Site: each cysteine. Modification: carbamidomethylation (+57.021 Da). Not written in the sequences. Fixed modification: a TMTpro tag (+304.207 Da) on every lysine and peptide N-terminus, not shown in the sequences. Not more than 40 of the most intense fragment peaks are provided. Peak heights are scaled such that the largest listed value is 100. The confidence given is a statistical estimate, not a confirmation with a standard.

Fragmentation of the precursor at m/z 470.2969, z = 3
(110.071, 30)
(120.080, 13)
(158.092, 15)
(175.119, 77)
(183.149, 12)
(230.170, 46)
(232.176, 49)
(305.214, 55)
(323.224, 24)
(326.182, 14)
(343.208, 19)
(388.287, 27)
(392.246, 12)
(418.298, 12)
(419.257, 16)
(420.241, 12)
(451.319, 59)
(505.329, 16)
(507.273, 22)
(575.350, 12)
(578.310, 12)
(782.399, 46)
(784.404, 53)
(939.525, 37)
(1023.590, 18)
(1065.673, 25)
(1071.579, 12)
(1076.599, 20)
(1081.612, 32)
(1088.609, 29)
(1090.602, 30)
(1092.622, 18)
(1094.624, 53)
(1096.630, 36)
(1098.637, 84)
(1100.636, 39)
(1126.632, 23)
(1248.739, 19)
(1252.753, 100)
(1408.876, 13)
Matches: {"LSEKPAR": "strong, 90%"}
Modifications: only the fixed ones; Chemical formula: C50[13C]14H111N13[15N]4O17; Error: -0.4 ppm; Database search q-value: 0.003; Source protein: Lamina-associated polypeptide 2, isoforms alpha/zeta (Tmpo, Q61033); Organism: Mus musculus; Precursor neutral mass: 1407.869 Da
Interpreted peaks:
  175.119 y1
  343.208 y3
  418.298 b1
  505.329 b2
  158.092 y1-NH3
  326.182 y3-NH3
  1408.876 parent
  305.214 cleaved tag

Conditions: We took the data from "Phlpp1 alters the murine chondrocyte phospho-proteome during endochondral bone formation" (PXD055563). Sample origin: Mus musculus. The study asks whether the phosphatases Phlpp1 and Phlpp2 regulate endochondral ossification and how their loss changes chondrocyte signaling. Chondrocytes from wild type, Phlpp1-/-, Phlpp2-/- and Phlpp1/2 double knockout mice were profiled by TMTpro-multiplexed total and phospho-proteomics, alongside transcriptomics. The peptides result from digestion with trypsin. Data acquired on Orbitrap Fusion Lumos.